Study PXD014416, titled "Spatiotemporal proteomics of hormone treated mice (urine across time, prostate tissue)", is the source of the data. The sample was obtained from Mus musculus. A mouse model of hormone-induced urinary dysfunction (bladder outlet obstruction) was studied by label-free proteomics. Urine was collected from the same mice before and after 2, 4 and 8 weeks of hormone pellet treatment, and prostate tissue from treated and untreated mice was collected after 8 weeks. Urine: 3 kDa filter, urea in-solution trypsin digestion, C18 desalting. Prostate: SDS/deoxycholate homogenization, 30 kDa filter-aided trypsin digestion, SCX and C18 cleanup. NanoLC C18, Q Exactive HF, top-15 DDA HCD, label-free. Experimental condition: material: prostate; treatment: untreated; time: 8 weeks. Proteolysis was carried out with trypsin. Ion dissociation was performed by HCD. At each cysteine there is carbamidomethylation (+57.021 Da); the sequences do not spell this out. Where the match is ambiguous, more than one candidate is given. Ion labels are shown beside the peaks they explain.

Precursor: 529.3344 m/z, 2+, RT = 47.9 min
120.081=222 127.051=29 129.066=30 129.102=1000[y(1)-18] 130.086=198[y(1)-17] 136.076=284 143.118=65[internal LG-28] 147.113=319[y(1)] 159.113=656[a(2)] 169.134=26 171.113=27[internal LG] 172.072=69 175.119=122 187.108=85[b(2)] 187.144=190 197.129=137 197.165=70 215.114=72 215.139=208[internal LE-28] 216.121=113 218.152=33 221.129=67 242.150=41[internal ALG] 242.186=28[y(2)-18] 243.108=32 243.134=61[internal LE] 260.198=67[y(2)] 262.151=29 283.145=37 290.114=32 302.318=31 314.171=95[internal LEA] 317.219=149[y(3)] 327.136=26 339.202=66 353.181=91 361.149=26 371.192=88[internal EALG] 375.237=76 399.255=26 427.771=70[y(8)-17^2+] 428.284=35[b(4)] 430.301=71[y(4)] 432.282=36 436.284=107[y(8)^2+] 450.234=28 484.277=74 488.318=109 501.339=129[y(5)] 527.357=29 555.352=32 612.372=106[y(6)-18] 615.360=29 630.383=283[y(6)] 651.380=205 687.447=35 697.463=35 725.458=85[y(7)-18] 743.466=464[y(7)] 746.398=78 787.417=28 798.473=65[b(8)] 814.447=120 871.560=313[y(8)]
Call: SVKLEALGIK
How sure: very strong, 99%
Close rivals: -
Modifications: none
Elemental formula: C48H88N12O14
Calculated mass: 1056.6543 Da
Error: -0.0 ppm
Intensity explained: 63%
Cleavages seen: 8 of 9
Source protein: Mucin-2 (Fcgbpl1, E9PVG8)
Position in protein: 506-515
Protein's organism: Mus musculus
Observed mass: 1056.654 Da